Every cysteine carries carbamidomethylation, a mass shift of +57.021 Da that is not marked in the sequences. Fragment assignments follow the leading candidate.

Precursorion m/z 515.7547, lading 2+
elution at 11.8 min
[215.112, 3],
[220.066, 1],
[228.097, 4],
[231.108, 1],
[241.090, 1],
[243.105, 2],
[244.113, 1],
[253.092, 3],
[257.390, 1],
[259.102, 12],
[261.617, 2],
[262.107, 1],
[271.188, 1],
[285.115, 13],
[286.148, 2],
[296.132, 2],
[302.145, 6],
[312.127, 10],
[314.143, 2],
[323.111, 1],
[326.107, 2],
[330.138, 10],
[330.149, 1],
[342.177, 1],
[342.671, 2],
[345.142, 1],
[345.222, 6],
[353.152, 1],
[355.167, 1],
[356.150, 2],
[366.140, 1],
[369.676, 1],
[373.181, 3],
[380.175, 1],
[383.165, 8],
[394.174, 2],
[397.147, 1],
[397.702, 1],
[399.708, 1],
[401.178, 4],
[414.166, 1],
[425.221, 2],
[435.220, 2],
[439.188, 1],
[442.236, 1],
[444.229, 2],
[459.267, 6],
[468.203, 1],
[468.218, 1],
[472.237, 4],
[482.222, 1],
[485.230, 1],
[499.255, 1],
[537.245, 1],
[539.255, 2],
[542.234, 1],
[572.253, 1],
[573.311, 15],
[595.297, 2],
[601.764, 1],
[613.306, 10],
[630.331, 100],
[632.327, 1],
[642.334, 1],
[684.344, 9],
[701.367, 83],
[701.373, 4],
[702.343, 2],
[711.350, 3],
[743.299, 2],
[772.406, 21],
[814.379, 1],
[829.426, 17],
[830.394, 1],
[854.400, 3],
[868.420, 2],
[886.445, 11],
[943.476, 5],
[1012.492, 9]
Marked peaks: y3 +GIR = 345.222, y4 +N = 459.267, y5 +N = 573.311, y6 +G = 630.331, y7 +A = 701.367, y8 +A = 772.406, y9 +G = 829.426, y10 +G = 886.445, y11 +G = 943.476, y11 2+ = 472.237, b4 = 259.102, b5 +A = 330.138, b6 +A = 401.178, b10 = 743.299, y4-NH3 = 442.236, y6-NH3 = 613.306, y7-NH3 = 684.344, y7-NH3 2+ = 342.671, y10-NH3 2+ = 435.220, b4-H2O = 241.090, b5-H2O = 312.127, b6-H2O = 383.165, a4 = 231.108, a5 = 302.145, a6 = 373.181, internal-AAGN = 314.143
Peptide matches:
1. SGGGAAGNNGIR (confidence 0.99)
Molecular formula: C39H67N17O16
Error: -0.3 ppm
Matched intensity: 77%
Bond coverage: 10 of 11
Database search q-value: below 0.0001
Source protein: Peptidyl-tRNA hydrolase (pth, B8GZU8)
Species: Caulobacter vibrioides
Residues whose order the peaks leave open: I11-R12

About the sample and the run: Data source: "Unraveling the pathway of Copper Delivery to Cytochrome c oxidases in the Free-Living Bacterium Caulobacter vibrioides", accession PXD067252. Sample species: Caulobacter vibrioides NA1000. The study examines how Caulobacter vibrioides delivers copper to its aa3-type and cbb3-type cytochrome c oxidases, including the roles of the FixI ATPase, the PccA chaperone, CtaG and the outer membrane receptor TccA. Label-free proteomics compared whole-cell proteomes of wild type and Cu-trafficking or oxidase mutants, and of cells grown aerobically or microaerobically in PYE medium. Conditions of this sample: strain: NA1000; material: whole cells. Enzyme used for proteolysis: trypsin. Spectra were acquired on timsTOF Pro.